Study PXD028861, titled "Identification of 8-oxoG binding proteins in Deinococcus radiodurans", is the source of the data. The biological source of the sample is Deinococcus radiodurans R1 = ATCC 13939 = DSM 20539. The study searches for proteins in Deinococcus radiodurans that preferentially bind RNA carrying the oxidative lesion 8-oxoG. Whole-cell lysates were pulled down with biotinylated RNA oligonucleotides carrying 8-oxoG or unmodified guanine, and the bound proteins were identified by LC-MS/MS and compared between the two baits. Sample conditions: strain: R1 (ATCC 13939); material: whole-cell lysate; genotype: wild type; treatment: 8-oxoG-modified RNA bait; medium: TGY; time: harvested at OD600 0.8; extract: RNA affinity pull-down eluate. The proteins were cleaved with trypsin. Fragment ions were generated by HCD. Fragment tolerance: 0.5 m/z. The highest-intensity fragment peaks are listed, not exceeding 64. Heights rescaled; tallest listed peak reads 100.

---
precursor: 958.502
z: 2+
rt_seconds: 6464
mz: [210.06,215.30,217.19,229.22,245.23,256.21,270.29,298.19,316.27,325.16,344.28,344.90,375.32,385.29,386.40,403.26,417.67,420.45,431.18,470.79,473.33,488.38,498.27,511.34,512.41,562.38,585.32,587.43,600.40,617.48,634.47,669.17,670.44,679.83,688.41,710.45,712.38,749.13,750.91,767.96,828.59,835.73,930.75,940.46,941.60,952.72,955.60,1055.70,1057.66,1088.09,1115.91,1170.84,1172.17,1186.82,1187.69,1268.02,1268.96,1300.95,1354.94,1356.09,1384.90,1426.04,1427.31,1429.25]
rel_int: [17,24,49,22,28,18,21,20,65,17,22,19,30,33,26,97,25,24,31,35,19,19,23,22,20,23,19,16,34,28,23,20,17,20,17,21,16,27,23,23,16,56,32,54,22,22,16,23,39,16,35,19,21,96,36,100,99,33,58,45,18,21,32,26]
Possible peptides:
  TLTTAEIAADLQDAAGNLK 99%
PTMs: none | Formula: C81H138N22O31 | Calculated monoisotopic mass: 1914.9898 Da | Share of listed intensity explained: 20% | Measured neutral mass: 1914.989 Da | Residues the ladder does not order: T1-L2, T4-A5, A9-Q12, D13-A15, G16-K19
Fragment ions: 1186.82 y12, 316.27 b3, 1187.69 y12 isotope, 1115.91 y11, 431.18 y4, 617.48 b6, 215.30 b2, 298.19 b3-H2O, 488.38 b5, 670.44 y7-H2O, 688.41 y7, 712.38 b7-H2O